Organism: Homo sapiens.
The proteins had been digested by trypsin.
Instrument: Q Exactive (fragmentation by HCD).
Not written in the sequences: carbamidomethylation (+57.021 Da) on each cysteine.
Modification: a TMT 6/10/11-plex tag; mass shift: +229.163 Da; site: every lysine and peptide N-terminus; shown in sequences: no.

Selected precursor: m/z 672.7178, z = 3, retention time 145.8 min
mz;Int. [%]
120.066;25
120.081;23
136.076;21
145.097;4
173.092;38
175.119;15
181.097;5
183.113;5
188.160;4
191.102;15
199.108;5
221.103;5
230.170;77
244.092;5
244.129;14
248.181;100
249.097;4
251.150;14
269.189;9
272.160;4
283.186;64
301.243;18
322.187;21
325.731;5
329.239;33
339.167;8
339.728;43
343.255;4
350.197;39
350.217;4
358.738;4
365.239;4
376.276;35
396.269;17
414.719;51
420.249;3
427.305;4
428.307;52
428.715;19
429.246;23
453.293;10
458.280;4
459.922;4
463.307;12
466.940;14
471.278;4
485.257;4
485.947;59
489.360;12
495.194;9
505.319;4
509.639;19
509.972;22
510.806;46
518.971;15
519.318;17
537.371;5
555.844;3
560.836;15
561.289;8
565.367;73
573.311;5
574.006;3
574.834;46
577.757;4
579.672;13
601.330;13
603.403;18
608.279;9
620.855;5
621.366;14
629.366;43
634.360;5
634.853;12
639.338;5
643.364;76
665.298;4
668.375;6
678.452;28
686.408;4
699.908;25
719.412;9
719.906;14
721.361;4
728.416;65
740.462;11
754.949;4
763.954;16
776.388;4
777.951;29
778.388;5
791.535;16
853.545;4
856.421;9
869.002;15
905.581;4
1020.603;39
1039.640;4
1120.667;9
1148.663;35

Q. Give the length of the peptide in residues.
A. 17 residues.

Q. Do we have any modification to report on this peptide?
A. The answer is no.

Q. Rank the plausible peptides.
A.
1) VVHLLNDQHLGVVTAAT - 99%

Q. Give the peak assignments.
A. y1 +T 120.066; y2 +A 191.102; b1 +V 329.239; b2 +V 428.307; b3 +H 565.367; b3 2+ 283.186; b4 +L 678.452; b4 2+ 339.728; b5 +L 791.535; b5 2+ 396.269; b6 +N 905.581; b6 2+ 453.293; b7 +D 1020.603; b7 2+ 510.806; b8 +Q 1148.663; b8 2+ 574.834; b9 2+ +H 643.364; b10 2+ +L 699.908; b11 2+ +G 728.416; b12 2+ +V 777.951; y2-H2O 173.092; y3-H2O 244.129; b9-H2O 2+ 634.360; b9-NH3 2+ 634.853; b11-H2O 2+ 719.412; b11-NH3 2+ 719.906; b14-H2O 2+ 869.002; a1 301.243; a3 537.371; a8 1120.667; internal DQ 244.092; internal HL 251.150; internal VTA 272.160; internal VHL 350.217; internal NDQH 495.194; cleaved tag 230.170